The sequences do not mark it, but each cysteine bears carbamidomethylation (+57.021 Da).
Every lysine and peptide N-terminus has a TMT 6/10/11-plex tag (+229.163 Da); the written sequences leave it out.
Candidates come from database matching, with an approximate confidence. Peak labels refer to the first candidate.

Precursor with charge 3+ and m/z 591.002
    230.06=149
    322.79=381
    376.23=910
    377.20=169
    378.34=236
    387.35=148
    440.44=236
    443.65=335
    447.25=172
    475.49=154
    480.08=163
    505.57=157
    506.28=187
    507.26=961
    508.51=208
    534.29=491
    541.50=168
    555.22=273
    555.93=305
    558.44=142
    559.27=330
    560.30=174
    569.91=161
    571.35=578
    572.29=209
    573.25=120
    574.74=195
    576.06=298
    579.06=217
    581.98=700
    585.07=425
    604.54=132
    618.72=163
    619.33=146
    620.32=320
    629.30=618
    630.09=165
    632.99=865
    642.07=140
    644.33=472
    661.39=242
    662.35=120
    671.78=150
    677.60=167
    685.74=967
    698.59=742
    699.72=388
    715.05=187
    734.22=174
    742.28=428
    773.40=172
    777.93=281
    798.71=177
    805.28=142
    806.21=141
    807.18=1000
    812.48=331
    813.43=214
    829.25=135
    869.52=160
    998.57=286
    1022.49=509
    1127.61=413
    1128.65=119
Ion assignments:
507.26: y2
376.23: y1
632.99: b9(2+)
698.59: b10(2+)
571.35: b3
644.33: y3
585.07: p-H2O(3+)
1127.61: b8
322.79: y3(2+)
812.48: b5
998.57: b7
813.43: b5 M+1
572.29: b3 M+1
715.05: y10(2+)
773.40: y4
377.20: y1 M+1
480.08: y6(2+)
869.52: b6
387.35: y4(2+)
1128.65: b8 M+1
Putative peptide: ILDQLGEEHMK
Estimated confidence: 99%
Other contenders: nothing close
Modified residues: only the fixed ones | Formula: C72[13C]8H133N17[15N]2O23S | Monoisotopic mass: 1769.9752 Da | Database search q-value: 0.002 | Source protein: Phosphopentomutase (deoB, P0A6K8) | Position in protein: 152-162 | Species: Escherichia coli | Neutral mass: 1769.984 Da | Specificity: one end was not made by the enzyme | Residues whose order the peaks leave open: L2-D3, Q4-L5

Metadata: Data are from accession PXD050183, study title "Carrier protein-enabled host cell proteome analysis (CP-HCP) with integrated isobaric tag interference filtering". Material from Escherichia coli was analysed. The sample: strain: DH5-alpha; material: cell lysate digest; medium: LB broth. Protein digestion was performed with trypsin. MS instrument: Orbitrap Fusion | fragmentation: CID. Low-resolution MS/MS; allow 0.5 m/z on fragment masses.